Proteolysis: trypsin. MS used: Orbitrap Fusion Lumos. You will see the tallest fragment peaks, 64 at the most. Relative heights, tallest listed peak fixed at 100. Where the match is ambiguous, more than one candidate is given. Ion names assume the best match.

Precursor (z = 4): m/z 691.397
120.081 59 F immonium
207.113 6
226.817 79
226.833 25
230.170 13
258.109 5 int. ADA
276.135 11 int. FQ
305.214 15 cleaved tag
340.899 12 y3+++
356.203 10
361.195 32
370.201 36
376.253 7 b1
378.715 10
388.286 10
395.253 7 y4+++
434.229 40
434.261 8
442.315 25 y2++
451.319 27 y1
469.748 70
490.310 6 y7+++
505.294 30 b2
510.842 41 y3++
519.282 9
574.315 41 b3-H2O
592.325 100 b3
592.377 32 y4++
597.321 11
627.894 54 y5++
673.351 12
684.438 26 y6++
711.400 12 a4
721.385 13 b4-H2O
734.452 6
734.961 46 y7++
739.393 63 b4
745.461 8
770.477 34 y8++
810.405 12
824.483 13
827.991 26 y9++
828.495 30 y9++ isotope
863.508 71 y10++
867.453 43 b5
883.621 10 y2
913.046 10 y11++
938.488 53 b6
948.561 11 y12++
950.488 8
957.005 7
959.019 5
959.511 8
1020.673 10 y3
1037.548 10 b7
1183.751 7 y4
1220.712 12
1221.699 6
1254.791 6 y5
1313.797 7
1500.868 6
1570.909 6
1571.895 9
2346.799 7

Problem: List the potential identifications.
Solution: (tmtpro)-AESFQAVADATLAYHK(tmtpro)K(tmtpro)
Chance of being right: 99%

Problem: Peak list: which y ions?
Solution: y1, y2, y3, y4, y5, y6, y7, y8, y9, y10, y11 and y12.

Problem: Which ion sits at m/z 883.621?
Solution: m/z 883.621 = y2; the last 2 residues (KK), charge 1+.

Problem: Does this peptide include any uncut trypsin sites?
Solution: The sequence shows 1: after K16.